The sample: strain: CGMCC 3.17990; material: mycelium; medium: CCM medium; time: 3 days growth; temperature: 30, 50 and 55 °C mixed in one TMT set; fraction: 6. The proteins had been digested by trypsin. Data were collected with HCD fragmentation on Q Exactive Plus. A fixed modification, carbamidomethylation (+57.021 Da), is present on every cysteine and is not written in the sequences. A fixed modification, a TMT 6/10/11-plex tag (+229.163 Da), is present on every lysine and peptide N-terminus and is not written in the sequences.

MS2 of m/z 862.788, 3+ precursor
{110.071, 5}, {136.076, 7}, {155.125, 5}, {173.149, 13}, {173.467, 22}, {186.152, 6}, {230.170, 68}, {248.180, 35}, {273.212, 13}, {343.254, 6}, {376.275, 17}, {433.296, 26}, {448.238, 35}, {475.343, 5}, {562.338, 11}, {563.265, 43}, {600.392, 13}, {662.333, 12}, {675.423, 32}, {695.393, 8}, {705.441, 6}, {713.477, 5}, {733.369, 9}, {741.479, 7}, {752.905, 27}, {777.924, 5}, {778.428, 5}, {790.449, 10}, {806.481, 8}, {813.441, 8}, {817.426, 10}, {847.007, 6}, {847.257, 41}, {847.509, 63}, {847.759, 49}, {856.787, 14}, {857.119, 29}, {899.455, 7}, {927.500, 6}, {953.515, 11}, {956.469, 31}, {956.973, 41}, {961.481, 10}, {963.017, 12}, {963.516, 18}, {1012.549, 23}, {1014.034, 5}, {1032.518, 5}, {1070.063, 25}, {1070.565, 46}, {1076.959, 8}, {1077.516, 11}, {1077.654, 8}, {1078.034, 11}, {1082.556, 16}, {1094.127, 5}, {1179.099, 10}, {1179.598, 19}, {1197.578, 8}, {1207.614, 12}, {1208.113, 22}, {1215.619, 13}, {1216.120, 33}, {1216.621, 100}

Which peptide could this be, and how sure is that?
W[+31.9898]DVAEVAKDEYDLEGK - 0.90

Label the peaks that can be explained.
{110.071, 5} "?", {136.076, 7} "immonium Y", {155.125, 5} "?", {173.149, 13} "?", {173.467, 22} "?", {186.152, 6} "?", {230.170, 68} "cleaved tag", {248.180, 35} "?", {273.212, 13} "?", {343.254, 6} "?", {376.275, 17} "y1", {433.296, 26} "y2", {448.238, 35} "b1", {475.343, 5} "?", {562.338, 11} "y3", {563.265, 43} "b2", {600.392, 13} "?", {662.333, 12} "b3", {675.423, 32} "y4", {695.393, 8} "b8++", {705.441, 6} "?", {713.477, 5} "?", {733.369, 9} "b4", {741.479, 7} "?", {752.905, 27} "b9++", {777.924, 5} "y9++", {778.428, 5} "y9++ M+1", {790.449, 10} "y5", {806.481, 8} "?", {813.441, 8} "y10++", {817.426, 10} "b10++", {847.007, 6} "?", {847.257, 41} "?", {847.509, 63} "?", {847.759, 49} "?", {856.787, 14} "precursor-H2O+++", {857.119, 29} "precursor-NH3+++", {899.455, 7} "?", {927.500, 6} "y12++", {953.515, 11} "y6", {956.469, 31} "b12++", {956.973, 41} "b12++ M+1", {961.481, 10} "b6", {963.017, 12} "y13++", {963.516, 18} "y13++ M+1", {1012.549, 23} "y14++", {1014.034, 5} "?", {1032.518, 5} "b7", {1070.063, 25} "y15++", {1070.565, 46} "y15++ M+1", {1076.959, 8} "?", {1077.516, 11} "?", {1077.654, 8} "?", {1078.034, 11} "?", {1082.556, 16} "y7", {1094.127, 5} "?", {1179.099, 10} "?", {1179.598, 19} "?", {1197.578, 8} "y8", {1207.614, 12} "?", {1208.113, 22} "?", {1215.619, 13} "?", {1216.120, 33} "?", {1216.621, 100} "?"

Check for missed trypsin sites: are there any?
Missed cleavage count: 1; located after K8.